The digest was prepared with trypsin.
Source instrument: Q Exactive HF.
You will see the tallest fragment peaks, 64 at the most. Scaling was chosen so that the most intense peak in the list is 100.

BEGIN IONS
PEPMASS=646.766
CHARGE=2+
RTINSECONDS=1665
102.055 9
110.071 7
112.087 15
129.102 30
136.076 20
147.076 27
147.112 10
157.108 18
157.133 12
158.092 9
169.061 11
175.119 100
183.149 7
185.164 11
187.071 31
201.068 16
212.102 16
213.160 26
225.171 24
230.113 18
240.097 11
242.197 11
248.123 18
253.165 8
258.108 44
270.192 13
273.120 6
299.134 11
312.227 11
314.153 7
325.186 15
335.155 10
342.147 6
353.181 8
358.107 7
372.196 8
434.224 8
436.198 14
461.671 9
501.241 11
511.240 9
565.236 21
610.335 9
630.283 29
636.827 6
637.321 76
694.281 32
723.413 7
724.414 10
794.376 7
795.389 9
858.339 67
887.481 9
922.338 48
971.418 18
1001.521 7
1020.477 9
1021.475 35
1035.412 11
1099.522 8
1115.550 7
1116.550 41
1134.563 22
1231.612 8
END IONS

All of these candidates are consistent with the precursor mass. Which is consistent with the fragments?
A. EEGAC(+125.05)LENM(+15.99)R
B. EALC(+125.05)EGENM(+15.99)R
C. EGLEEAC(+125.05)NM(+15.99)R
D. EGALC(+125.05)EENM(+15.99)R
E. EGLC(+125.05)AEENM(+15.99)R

D. Matches (b and y ions) = 3 for A, 3 for B, 3 for C, 9 for D and 5 for E.

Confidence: very high
Peaks accounted for: 102.055 -> a1; 112.087 -> R-NH3 immonium; 157.108 -> y1-H2O; 158.092 -> y1-NH3; 169.061 -> b2-H2O; 175.119 -> y1; 187.071 -> b2; 230.113 -> a3; 240.097 -> b3-H2O; 258.108 -> b3; 353.181 -> b4-H2O; 372.196 -> y3-CH4SO; 436.198 -> y3; 461.671 -> y6++; 501.241 -> y4-CH4SO; 565.236 -> y4; 630.283 -> y5-CH4SO; 694.281 -> y5; 858.339 -> y6-CH4SO; 922.338 -> y6; 971.418 -> y7-CH4SO; 1035.412 -> y7
Another precursor seems to contribute: RLPENLYNDR (2+, m/z 645.33): 270.192 -> b2; 723.413 -> b6; 794.376 -> y6; 1020.477 -> y8; 1115.550 -> b9